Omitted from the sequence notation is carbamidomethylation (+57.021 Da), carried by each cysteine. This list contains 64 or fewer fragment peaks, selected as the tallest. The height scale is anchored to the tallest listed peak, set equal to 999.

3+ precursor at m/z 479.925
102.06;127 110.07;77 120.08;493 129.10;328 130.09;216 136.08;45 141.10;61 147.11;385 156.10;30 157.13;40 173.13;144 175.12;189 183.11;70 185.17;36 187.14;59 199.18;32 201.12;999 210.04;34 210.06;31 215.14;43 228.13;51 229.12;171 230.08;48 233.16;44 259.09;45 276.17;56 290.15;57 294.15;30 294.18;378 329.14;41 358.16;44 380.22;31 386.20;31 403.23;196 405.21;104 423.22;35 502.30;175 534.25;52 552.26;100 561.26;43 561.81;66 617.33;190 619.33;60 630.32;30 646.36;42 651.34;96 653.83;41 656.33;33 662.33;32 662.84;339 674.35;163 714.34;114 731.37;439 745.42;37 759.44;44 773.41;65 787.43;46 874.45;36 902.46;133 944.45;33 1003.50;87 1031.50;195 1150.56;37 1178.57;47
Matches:
#1 ISDRTTLVEEFK - 99%
Elemental formula: C63H104N16O22 | Calculated monoisotopic mass: 1436.7511 Da | Protein: Uncharacterized protein (CELE_W01F3.2, O62390) | Stretches of unproven order: R4-T6
Assignments:
m/z 102.06: imm. E
m/z 120.08: imm. F
m/z 129.10: y1-H2O
m/z 130.09: y1-NH3
m/z 147.11: y1
m/z 173.13: a2
m/z 183.11: b2-H2O
m/z 187.14: int TL-CO
m/z 201.12: b2
m/z 215.14: int TL
m/z 229.12: int VE
m/z 259.09: int EE
m/z 276.17: y2-H2O
m/z 294.18: y2
m/z 358.16: int VEE
m/z 405.21: y3-H2O
m/z 423.22: y3
m/z 534.25: y4-H2O
m/z 552.26: y4
m/z 561.81: y9(2+)
m/z 619.33: y10(2+)
m/z 651.34: y5
m/z 653.83: y11-H2O(2+)
m/z 656.33: b6-H2O
m/z 662.84: y11(2+)
m/z 674.35: b6
m/z 759.44: a7
m/z 787.43: b7

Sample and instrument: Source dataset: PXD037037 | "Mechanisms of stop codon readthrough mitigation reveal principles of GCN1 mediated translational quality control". Species in the dataset: Caenorhabditis elegans and Homo sapiens. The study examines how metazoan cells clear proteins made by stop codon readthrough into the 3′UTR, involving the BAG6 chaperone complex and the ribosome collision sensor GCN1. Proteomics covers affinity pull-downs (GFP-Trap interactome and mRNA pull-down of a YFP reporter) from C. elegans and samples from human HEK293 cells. Peptides were generated by digestion with trypsin. The fragmentation method was HCD, and the measurements were made on Q Exactive HF.